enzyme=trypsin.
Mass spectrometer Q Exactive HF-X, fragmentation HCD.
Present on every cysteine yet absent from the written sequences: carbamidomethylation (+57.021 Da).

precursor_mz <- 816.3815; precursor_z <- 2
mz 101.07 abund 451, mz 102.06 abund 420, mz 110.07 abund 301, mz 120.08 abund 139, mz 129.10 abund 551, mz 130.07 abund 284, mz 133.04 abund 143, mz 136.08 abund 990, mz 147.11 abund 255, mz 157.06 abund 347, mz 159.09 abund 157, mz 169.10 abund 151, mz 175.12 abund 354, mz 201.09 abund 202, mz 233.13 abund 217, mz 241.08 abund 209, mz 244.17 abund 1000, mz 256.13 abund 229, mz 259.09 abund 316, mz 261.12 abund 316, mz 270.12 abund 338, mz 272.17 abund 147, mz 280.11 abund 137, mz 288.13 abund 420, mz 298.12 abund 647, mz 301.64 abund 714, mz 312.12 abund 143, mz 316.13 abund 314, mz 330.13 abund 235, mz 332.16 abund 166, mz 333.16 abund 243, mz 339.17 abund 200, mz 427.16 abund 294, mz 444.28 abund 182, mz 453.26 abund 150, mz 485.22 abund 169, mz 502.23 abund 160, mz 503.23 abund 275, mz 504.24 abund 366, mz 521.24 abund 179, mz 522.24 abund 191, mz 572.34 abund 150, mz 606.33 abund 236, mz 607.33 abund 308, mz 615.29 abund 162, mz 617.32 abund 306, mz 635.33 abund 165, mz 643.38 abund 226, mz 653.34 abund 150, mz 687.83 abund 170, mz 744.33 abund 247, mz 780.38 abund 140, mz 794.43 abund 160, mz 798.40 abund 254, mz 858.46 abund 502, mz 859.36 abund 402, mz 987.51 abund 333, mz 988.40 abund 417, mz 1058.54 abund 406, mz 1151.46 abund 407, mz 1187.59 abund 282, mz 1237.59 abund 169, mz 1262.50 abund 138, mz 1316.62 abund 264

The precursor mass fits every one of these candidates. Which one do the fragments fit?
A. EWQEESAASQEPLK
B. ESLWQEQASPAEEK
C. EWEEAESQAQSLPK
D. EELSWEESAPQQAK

C, sequence EWEEAESQAQSLPK.

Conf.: very strong, 99%
Annotated peaks: immonium Q = 101.07, a1 = 102.06, y1-H2O = 129.10, y1 = 147.11, immonium W = 159.09, y2 = 244.17, a2 = 288.13, b2-H2O = 298.12, internal EEA-H2O = 312.12, b2 = 316.13, internal EEA = 330.13, b3-H2O = 427.16, y4 = 444.28, y5 = 572.34, y6 = 643.38, y8 = 858.46, y9 = 987.51, y10 = 1058.54, y11 = 1187.59, y12 = 1316.62